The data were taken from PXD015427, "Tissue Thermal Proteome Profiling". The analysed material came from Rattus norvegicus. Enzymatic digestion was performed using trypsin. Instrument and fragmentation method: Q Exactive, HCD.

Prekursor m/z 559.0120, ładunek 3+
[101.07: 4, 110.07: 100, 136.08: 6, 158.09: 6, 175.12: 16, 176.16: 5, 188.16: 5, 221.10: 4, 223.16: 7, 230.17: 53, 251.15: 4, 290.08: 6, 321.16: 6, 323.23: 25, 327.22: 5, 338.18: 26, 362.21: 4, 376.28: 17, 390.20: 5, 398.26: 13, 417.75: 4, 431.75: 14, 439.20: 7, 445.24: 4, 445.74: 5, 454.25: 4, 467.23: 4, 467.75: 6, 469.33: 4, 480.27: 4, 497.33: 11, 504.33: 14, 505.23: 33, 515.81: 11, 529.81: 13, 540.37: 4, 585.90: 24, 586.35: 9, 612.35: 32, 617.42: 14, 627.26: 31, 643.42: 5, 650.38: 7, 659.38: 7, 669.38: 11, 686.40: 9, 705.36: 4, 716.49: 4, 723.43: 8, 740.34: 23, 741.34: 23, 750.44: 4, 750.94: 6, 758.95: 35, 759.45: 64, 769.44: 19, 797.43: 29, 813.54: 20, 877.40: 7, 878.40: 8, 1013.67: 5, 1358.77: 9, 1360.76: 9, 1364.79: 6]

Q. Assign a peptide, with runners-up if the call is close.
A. {"(+229.16)-C(+57.02)DK(+229.16)PVLQK(+229.16)": 0.99}

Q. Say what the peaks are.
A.
y1	376.28
y2	504.33
y3	617.42
y4	716.49
y5	813.54
y6(2+)	585.90
y7(2+)	643.42
b1	390.20
b2	505.23
b3(2+)	431.75
b4(2+)	480.27
b5(2+)	529.81
b6(2+)	586.35
b7(2+)	650.38
a1	362.21
imm Q	101.07
tag ion	230.17

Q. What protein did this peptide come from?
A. Albumin (Alb, P02770), residues 303 to 310.

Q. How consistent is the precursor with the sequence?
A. Taking 559.0108 as the calculated m/z, the error equals +2.1 ppm.

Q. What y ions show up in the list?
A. y1, y2, y3, y4, y5, y6 and y7.